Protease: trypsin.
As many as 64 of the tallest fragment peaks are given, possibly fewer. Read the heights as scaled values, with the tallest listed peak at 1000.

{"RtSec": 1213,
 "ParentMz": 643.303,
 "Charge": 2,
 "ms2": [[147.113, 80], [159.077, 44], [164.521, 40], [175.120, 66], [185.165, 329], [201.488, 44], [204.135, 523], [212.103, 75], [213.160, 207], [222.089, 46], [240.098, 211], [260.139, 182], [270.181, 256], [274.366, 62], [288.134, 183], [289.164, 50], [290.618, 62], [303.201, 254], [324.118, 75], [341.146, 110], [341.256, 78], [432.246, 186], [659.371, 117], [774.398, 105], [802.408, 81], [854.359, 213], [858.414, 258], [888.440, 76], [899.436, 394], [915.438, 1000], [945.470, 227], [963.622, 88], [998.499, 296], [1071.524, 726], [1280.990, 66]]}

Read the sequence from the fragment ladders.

In neutral form, the 2+ precursor at m/z 643.303 has a mass of 1284.591 Da.

The y series goes from the C-terminus, and its starting value is water plus a proton (19.018):
y1 147.113: +128.095 = K
y2 204.135: +57.022 = G
y3 303.201: +99.066 = V
y4 432.246: +129.045 = E
y6 659.371: +227.125 = possibly A + R, or L/I + N, or Q + V (order not shown)
y7 774.398: +115.027 = D
y8 888.440: +114.042 = N
y9 945.470: +57.030 = G
Last y ion to MH+: 340.13 = a gap that this step does not resolve

b series, read from the N-terminus, beginning at a proton (1.007):
b? 240.098: +239.091 = a gap that this step does not resolve
b? 341.146: +101.048 = T
b? 854.359: +513.213 = a gap that this step does not resolve

Reading, N- to C-terminus: <239.091>TGND<227.125>EVGK (unresolved stretches are given as masses).

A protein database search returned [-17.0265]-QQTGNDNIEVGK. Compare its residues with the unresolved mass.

239.091 Da is [-17.0265]-QQ, whose residues add up to 239.091.
227.125 Da is NI, whose residues add up to 227.127.
The whole peptide comes to 1284.595 Da, against 1284.591 measured.

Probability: 99%
Peak identities:
147.113	y1
204.135	y2
212.103	a2
222.089	b2-H2O
240.098	b2
303.201	y3
324.118	b3-NH3
341.146	b3
432.246	y4
659.371	y6
774.398	y7
854.359	b8
888.440	y8
945.470	y9